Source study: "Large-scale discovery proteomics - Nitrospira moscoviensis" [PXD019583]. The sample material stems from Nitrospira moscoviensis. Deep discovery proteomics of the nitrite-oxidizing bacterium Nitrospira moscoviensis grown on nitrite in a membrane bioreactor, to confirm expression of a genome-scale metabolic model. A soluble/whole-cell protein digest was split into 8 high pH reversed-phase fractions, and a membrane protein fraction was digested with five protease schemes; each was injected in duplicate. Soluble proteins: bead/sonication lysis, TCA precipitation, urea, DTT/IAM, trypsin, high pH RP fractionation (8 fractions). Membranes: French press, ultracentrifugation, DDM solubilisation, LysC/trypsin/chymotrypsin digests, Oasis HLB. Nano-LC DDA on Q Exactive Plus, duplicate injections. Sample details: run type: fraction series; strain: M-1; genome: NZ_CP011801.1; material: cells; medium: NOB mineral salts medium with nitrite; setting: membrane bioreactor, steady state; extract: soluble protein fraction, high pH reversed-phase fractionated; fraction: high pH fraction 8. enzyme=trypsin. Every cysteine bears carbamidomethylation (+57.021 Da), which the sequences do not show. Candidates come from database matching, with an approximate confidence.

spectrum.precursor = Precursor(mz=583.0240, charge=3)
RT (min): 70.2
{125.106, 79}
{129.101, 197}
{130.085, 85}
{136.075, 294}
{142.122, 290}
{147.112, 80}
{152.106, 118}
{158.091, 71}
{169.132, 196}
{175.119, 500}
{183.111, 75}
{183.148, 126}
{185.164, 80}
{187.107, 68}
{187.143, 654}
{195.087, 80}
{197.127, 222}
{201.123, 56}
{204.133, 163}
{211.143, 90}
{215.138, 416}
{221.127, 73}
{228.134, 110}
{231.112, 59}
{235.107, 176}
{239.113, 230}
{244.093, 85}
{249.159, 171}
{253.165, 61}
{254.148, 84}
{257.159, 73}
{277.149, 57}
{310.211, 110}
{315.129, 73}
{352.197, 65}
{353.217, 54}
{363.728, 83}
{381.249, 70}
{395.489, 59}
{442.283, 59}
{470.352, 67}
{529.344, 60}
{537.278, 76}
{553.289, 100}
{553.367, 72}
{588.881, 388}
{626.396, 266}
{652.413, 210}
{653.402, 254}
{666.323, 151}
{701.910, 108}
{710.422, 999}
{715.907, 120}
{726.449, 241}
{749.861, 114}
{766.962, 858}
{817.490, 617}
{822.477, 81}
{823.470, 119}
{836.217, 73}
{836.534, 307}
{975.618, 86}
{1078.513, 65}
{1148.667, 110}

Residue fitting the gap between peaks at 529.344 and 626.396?
The gap comes to 97.052. The residue that fits is proline (P), residue mass 97.053.

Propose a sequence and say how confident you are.
LTINEALRPIPGVVVR
P(correct): 0.99

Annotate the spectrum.
175.119	y1
529.344	y5
626.396	y6
836.534	y8
553.367	y10(2+)
588.881	y11(2+)
653.402	y12(2+)
710.422	y13(2+)
766.962	y14(2+)
817.490	y15(2+)
215.138	b2
158.091	y1-NH3
257.159	y2-NH3
701.910	y13-NH3(2+)
197.127	b2-H2O
310.211	b3-H2O
187.143	a2
183.148	int. PI-CO
211.143	int. PI
228.134	int. IN
244.093	int. NE
254.148	int. PGV
315.129	int. NEA
353.217	int. PGVV